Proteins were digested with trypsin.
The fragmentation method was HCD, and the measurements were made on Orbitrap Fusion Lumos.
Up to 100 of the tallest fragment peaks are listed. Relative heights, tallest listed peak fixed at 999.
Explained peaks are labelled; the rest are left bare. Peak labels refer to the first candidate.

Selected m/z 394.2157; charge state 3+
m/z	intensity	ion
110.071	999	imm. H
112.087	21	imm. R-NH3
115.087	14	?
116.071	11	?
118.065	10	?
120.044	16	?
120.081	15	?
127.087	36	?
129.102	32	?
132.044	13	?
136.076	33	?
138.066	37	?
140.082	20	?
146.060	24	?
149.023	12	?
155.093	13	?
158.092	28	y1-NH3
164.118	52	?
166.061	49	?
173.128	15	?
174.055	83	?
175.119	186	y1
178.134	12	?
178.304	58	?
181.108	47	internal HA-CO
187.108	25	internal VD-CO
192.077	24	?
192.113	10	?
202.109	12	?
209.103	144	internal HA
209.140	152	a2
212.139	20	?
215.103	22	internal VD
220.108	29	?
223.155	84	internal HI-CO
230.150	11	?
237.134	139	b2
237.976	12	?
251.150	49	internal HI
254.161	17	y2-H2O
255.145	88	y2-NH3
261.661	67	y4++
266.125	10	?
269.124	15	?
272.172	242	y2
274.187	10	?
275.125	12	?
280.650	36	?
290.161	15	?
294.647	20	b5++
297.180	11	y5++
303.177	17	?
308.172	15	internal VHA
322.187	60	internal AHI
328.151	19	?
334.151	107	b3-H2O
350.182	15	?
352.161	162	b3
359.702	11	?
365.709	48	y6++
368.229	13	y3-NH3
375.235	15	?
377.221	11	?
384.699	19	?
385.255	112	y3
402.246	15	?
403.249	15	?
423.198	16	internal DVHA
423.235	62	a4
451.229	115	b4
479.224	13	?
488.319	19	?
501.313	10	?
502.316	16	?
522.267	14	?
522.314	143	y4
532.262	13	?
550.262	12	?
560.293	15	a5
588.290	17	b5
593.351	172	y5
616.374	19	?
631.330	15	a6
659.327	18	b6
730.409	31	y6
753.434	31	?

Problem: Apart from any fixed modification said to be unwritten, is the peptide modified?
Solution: No reportable modification.

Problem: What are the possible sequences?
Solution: HVDVHAHIPR, confident, 99%

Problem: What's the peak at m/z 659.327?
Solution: At m/z 659.327: b6, corresponding to the first 6 residues (HVDVHA), charge 1+.